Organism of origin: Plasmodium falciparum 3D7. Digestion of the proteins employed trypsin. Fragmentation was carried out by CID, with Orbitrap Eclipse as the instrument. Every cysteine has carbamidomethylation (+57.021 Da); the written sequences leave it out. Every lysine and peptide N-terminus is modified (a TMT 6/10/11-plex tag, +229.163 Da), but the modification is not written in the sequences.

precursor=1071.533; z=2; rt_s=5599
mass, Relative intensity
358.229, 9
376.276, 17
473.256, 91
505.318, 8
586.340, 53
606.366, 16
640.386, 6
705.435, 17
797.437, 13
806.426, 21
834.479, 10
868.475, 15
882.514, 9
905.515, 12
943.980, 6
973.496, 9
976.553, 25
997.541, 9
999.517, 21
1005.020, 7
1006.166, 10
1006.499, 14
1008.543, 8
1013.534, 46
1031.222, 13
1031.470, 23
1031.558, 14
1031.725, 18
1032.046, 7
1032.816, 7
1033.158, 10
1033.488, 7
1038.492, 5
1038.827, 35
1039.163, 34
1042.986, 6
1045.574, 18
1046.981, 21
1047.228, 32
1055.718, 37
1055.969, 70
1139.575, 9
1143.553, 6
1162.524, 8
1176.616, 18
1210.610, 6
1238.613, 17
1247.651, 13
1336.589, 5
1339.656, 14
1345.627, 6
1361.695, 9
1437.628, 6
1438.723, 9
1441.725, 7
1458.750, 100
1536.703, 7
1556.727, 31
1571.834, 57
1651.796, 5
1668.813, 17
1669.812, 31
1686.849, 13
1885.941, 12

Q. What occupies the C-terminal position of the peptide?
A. The residue is lysine (K).

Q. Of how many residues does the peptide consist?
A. A total of 15 residues.

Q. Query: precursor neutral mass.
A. Take the m/z, subtract 1.00728, multiply what remains by 2, and you get 2141.051 Da.

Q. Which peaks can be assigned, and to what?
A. 376.276 is y1+ +K, 505.318 is y2+ +E, 606.366 is y3+ +T, 705.435 is y4+ +V, 834.479 is y5+ +E, 905.515 is y6+ +A, 976.553 is y7+ +A, 1143.553 is y8+ +S(ph), 1345.627 is y10+ +AM, 1556.727 is y12+ +PN, 1669.812 is y13+ +L, 358.229 is b1+ +Q, 473.256 is b2+ +D, 586.340 is b3+ +L, 797.437 is b5+ +PN, 868.475 is b6+ +A, 999.517 is b7+ +M, 1437.628 is b11+, 1536.703 is b12+ +V, 1045.574 is y8-H3PO4+, 1176.616 is y9-H3PO4+, 1247.651 is y10-H3PO4+, 1361.695 is y11-H3PO4+, 1458.750 is y12-H3PO4+, 1571.834 is y13-H3PO4+, 1651.796 is y13-H2O+, 1686.849 is y14-H3PO4+, 1139.575 is b9-H3PO4+, 1210.610 is b10-H3PO4+, 1339.656 is b11-H3PO4+, 1438.723 is b12-H3PO4+, 1668.813 is b14-H3PO4+

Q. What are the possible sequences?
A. QDLPNAMS(ph)AAEVTEK, 99%

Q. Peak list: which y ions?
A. y1, y2, y3, y4, y5, y6, y7, y8, y10, y12 and y13.

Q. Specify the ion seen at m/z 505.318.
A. Ion y2+ is the peak at m/z 505.318: the last 2 residues (EK), charge 1+.

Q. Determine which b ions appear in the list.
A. b1, b2, b3, b5, b6, b7, b11 and b12.